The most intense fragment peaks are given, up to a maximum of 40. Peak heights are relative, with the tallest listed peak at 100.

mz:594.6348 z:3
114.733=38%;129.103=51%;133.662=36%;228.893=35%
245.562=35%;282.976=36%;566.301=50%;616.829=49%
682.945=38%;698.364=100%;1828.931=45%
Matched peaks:
566.301 → y10++
616.829 → y11++ +T
698.364 → y12++ +Y
Best candidate: GETVYTTEEAVKVAER, 60%; else something else, 40%
Precursor neutral mass: 1780.883 Da

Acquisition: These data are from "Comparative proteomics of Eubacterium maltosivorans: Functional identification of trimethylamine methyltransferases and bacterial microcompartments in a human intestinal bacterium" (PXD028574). Sample species: Eubacterium maltosivorans. Sample conditions: material: cells; medium: basal medium with 2.5 g/L peptone and 2.5 g/L yeast extract; treatment: carnitine; dose: 20 mM; time: late exponential phase. Peptides were generated by digestion with trypsin. Instrument = Orbitrap Exploris 480; fragmentation = HCD.